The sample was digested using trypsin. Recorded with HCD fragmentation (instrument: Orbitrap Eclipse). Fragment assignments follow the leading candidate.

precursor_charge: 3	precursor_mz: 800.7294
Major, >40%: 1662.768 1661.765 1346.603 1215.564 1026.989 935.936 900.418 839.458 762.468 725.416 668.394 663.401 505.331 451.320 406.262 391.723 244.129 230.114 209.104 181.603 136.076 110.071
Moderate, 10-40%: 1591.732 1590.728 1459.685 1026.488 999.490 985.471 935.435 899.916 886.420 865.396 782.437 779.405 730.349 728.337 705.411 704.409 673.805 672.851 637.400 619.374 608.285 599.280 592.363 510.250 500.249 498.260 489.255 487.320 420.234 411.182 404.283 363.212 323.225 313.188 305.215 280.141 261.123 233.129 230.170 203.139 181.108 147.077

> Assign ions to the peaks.
Imm-H (110.071), Imm-Y (136.076), y2 (203.139), int. AHA (280.141), cleaved tag (305.215), y3-18 (313.188), b1 (406.262), int. MAHA (411.182), b2-18 (487.320), b2 (505.331), b3 (668.394), b4 (725.416), b5 (782.437), b6 (839.458), b14^2 (899.916), b14^2 iso1 (900.418), b15^2 (935.435), b15^2 iso1 (935.936), b7 (999.490), b17-18^2 (1026.488), b9 (1215.564), b10 (1346.603), b11 (1459.685), b12 (1590.728), b12 iso1 (1591.732), b13 (1661.765), b13 iso1 (1662.768)

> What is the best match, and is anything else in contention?
[TMTpro]-TVYGGGC[Carbamidomethyl]SEMLMAHAVTQLA
Match probability: 99%
Alternatives: n/a

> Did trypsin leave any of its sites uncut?
Missed sites: 0.

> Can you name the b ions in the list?
b1, b2, b3, b4, b5, b6, b7, b9, b10, b11, b12, b13, b14 and b15.

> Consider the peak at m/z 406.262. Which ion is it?
That's b1 at m/z 406.262, in other words the first residue (T), charge 1+.